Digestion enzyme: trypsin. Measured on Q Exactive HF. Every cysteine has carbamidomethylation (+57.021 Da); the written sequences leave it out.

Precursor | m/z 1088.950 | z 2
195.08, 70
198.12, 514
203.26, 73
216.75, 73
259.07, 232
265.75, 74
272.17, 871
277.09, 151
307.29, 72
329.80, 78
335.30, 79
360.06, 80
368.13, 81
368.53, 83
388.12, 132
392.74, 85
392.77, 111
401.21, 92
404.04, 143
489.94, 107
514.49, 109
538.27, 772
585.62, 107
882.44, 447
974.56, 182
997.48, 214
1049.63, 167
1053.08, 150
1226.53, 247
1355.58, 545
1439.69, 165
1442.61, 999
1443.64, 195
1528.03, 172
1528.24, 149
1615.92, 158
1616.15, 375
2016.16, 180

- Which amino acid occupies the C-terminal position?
  Residue: arginine (R).

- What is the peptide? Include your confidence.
  1. EM[Oxidation]ESELSENDDTKDHEPR - 0.99

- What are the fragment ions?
  272.17 = y_2, 401.21 = y_3, 538.27 = y_4, 882.44 = y_7, 997.48 = y_8, 1226.53 = y_10, 1355.58 = y_11, 1442.61 = y_12, 277.09 = b_2, 259.07 = b_2-H2O, 388.12 = b_3-H2O

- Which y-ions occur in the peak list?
  y2, y3, y4, y7, y8, y10, y11 and y12.